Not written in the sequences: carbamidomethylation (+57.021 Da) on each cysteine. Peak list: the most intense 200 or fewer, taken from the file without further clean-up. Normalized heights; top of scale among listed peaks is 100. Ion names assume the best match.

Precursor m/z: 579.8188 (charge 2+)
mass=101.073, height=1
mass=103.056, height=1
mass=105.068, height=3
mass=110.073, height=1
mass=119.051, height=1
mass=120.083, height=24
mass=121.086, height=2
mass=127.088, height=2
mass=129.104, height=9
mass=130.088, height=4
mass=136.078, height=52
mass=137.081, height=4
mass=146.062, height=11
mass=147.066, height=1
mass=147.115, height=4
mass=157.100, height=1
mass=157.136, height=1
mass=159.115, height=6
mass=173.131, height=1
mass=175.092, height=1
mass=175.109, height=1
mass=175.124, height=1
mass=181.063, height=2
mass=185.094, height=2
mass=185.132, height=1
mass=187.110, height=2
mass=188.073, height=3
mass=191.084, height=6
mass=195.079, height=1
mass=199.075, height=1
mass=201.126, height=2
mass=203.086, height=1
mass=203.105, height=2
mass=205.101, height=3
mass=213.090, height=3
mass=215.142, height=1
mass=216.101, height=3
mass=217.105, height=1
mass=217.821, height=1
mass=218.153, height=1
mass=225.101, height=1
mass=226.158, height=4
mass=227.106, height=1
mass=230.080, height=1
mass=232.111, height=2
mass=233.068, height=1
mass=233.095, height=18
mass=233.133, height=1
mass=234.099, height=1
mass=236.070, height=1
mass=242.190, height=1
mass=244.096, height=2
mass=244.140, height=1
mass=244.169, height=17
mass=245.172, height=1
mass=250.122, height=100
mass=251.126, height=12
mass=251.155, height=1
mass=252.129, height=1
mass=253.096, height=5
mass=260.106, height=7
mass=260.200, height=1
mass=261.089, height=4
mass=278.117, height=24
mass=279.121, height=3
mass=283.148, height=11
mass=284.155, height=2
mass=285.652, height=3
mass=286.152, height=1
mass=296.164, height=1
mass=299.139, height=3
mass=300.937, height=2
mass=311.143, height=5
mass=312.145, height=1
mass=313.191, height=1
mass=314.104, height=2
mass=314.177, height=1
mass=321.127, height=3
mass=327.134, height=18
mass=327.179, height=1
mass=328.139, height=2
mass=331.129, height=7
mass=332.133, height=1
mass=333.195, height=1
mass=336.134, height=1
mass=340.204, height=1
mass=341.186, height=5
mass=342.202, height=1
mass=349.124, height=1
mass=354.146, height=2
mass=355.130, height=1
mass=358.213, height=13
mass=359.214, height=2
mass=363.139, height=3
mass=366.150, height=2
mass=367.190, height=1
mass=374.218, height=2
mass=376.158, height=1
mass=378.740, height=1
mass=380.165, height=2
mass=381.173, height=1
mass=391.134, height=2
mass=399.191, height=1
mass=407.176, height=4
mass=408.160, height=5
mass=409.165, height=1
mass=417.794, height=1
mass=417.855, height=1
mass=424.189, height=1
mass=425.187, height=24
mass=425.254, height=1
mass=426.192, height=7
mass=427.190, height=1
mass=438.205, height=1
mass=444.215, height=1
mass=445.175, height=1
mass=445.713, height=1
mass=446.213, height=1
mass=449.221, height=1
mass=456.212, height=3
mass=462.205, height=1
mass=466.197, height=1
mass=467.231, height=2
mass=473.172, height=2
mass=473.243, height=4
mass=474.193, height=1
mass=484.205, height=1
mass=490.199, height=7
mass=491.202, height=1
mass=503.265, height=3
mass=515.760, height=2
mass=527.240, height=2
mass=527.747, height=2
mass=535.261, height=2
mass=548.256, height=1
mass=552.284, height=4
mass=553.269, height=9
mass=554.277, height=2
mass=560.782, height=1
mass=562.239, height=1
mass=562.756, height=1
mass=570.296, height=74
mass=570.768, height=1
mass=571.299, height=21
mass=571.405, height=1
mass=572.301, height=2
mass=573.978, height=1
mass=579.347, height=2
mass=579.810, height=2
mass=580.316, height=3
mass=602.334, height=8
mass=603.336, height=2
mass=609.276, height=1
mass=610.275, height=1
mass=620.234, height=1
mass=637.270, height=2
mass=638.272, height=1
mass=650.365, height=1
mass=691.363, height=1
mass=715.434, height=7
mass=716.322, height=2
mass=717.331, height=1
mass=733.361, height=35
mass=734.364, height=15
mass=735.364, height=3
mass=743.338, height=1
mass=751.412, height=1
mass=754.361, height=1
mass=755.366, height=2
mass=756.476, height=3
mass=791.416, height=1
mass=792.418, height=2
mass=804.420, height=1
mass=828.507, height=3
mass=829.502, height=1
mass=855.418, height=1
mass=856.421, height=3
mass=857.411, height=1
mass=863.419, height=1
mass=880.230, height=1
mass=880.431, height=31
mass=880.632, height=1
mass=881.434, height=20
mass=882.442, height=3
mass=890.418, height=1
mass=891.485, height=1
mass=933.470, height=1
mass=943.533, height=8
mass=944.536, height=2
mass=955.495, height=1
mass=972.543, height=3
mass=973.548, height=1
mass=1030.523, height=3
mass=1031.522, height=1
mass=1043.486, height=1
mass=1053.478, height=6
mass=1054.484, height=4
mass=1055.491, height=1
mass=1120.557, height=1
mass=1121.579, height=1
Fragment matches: 175.124 [y1], 374.218 [y3], 503.265 [y4], 602.334 [y5], 358.213 [y6^2], 828.507 [y7], 943.533 [y8], 216.101 [b2], 331.129 [b3], 444.215 [b4], 199.075 [b2-NH3], 314.104 [b3-NH3], 101.073 [imm. Q], 217.105 [b2 13C], 332.133 [b3 13C], 603.336 [y5 13C], 944.536 [y8 13C]
Ranking:
* SQDLLVEAQR (fairly high)
Modifications: none
Precursor mass error: +16.4 ppm
Protein's organism: Carnobacterium divergens
Neutral mass: 1157.623 Da
Likely also present: NYFYPDNPK (2+), giving 147.115 [y1], 244.169 [y2], 278.117 [b2], 425.187 [b3], 473.243 [y4], 570.296 [y5], 733.361 [y6], 880.431 [y7]

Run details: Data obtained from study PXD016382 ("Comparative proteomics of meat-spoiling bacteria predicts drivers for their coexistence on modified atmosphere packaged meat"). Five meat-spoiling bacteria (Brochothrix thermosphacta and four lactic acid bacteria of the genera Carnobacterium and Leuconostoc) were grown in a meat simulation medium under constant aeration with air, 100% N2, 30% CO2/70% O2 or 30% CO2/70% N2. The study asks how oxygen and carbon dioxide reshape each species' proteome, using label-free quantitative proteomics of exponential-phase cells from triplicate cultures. Conditions of this sample: material: bacterial cells; medium: meat simulation medium; time: exponential growth phase. Protease: trypsin. These are HCD spectra acquired on Q Exactive HF-X.